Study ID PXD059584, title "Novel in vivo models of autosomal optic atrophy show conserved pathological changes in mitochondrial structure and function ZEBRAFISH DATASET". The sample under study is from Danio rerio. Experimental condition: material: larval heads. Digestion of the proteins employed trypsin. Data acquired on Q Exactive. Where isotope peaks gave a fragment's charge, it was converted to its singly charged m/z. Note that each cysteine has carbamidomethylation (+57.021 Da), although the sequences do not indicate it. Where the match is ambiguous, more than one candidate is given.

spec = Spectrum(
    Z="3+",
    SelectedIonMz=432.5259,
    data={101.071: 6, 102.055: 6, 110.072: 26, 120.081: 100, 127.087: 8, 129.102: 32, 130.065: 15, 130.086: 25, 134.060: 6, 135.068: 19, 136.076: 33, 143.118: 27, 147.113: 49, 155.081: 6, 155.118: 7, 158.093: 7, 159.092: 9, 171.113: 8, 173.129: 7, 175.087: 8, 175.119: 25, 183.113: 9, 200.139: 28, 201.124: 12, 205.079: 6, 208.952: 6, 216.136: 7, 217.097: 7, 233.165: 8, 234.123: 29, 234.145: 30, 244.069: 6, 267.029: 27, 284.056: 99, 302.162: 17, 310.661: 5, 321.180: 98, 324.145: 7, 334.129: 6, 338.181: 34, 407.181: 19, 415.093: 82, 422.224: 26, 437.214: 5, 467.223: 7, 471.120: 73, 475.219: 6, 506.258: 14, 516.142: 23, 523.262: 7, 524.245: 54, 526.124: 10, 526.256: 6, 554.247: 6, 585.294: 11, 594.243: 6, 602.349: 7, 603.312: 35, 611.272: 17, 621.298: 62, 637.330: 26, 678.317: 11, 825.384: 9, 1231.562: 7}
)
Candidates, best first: {"M[+15.9949]WHFGPGEYR": "very high"}
PTMs: oxidation on M1 | Matched intensity: 30% | Backbone bonds with an ion: 7 of 9 | Organism: Danio rerio | Order taken from the database: M1-H3
Interpreted peaks: [(102.055, "imm(E)"), (110.072, "imm(H)"), (120.081, "imm(F)"), (136.076, "imm(Y)"), (158.093, "y(1)-17"), (159.092, "imm(W)"), (175.119, "y(1)"), (338.181, "y(2)"), (407.181, "b(3)-64"), (467.223, "y(3)"), (524.245, "y(4)"), (554.247, "b(4)-64"), (611.272, "b(5)-64"), (621.298, "y(5)"), (678.317, "y(6)"), (825.384, "y(7)")]